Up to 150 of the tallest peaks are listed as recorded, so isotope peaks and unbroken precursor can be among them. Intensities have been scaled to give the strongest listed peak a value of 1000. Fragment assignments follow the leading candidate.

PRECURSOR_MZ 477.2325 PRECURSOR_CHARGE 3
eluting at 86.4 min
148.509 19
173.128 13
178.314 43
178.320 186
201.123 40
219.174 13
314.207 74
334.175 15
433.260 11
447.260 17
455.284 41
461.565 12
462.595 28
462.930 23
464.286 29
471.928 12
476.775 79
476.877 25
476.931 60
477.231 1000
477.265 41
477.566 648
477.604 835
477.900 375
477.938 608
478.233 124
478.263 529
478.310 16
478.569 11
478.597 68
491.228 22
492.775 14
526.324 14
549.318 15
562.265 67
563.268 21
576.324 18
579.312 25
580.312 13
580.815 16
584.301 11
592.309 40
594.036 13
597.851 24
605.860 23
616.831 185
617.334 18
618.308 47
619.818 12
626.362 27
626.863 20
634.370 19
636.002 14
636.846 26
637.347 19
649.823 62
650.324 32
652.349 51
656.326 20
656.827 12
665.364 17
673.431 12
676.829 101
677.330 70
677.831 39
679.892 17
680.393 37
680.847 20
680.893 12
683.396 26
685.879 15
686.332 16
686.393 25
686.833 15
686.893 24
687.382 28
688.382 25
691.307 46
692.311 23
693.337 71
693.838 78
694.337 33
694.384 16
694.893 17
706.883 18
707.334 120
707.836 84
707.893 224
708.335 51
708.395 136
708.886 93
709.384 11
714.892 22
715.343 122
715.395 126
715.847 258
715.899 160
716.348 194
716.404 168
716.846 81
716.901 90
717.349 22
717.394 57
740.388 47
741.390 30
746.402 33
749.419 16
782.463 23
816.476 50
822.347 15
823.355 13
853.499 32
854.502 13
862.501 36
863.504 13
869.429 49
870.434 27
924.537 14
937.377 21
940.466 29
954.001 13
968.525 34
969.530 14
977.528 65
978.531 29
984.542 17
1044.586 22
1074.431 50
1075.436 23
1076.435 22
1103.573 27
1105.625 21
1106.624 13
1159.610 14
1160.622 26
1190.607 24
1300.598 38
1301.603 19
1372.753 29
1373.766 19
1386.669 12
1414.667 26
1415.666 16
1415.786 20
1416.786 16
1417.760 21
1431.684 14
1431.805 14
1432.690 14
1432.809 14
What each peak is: y10 2+ at 592.309, y11 2+ +D at 649.823, z6 at 740.388, z7 +E at 869.429, z8 +A at 940.466, z10 2+ +LN at 584.301, c4 at 491.228, c5 +A at 562.265, c7 +EM at 822.347, c8 +D at 937.377, c9 +H at 1074.431, c11 +LI at 1300.598, z6+H at 741.390, z7+H at 870.434, p 3+ at 477.231, p 2+ at 715.343, p 3+ isotope at 477.566, p 3+ 2nd isotope at 477.900, p 3+ 3rd isotope at 478.233, c5 isotope at 563.268, y11 2+ isotope at 650.324, c7 isotope at 823.355, c9 isotope at 1075.436, c9 2nd isotope at 1076.435, c11 isotope at 1301.603
Proposed peptide: MDLNAEMDHLIK
Conf.: confident, 99%
Could also be: none
Mods: none
Calculated mass: 1428.6741 Da
Precursor error: +1.1 ppm
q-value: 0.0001
Observed mass: 1428.676 Da

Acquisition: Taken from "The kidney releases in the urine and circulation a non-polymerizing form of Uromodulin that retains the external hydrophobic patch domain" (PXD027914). Experimental condition: organism: Homo sapiens; method: Orbitrap Fusion Lumos, trypsin digest, EThcD. Protease for the digest: trypsin. Which fragmentation method? EThcD.